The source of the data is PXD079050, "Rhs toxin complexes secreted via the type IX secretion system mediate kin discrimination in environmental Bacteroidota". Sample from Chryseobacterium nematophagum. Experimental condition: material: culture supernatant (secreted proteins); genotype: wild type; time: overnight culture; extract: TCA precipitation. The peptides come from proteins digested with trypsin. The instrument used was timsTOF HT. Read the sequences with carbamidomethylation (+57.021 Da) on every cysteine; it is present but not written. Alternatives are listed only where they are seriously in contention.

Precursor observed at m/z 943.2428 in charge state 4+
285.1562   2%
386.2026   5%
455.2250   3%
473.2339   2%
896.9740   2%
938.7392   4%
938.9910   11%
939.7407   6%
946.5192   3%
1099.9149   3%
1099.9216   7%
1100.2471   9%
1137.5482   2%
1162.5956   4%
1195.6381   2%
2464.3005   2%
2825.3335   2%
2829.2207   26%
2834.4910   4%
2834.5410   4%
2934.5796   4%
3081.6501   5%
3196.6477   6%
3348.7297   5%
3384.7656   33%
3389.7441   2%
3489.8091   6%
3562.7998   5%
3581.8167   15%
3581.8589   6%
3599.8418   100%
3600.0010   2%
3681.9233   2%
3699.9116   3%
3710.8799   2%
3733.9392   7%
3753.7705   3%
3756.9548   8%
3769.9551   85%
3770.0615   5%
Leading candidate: AVNTSTDFVIQLDNAIKNSYVVKIVSDSGETVNTK
Confidence: possible, 60%
Peak labels: y27 at 2934.58; y28 at 3081.65; y29 at 3196.65; y30^3 at 1099.91; y31 at 3384.77; y32^3 at 1162.60; y33 at 3599.84; b3 at 285.16; b4 at 386.20; b5 at 473.23; y33-H2O at 3581.82; y34-NH3 at 3681.92; b5-H2O at 455.23; precursor-H2O^4 at 938.74; precursor-NH3^4 at 938.99; precursor at 3769.96; y30^3 iso1 at 1100.25